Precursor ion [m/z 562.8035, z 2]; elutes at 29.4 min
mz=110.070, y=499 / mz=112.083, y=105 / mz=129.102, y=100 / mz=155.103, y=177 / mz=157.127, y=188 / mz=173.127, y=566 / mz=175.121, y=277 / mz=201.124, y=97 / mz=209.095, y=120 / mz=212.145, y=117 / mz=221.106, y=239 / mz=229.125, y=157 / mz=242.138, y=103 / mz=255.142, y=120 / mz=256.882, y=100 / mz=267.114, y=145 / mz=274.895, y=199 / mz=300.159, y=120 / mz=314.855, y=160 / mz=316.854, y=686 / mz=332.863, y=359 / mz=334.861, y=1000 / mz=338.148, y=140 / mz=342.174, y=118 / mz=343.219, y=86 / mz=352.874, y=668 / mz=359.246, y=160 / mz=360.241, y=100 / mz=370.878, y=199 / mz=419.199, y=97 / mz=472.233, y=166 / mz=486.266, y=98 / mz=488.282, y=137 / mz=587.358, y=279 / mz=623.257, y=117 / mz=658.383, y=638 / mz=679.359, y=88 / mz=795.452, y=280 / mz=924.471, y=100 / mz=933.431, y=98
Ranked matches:
1. SIEHAVELAR (0.99)
Formula: C48H81N15O16
Precursor mass error: -5.4 ppm
Bonds covered: 7 of 9
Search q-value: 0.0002
Protein's organism: Corynebacterium glutamicum
Peak annotations: 110.070 imm. H; 173.127 a2+; 175.121 y1+; 201.124 b2+; 300.159 internal AVE; 338.148 internal EHA; 359.246 y3+; 488.282 y4+; 587.358 y5+; 658.383 y6+; 795.452 y7+; 924.471 y8+

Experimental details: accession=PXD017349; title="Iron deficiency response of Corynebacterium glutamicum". Sampled organism(s): Corynebacterium glutamicum ATCC 13032. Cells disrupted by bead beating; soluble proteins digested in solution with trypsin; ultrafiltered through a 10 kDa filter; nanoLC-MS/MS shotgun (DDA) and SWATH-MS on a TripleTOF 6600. Sample conditions: strain: ATCC 13032; genotype: wild type; material: cells; medium: glucose minimal medium; time: late exponential phase; treatment: regular iron; dose: 36 µM iron. Peptides were generated by digestion with trypsin. Data were collected on TripleTOF 6600.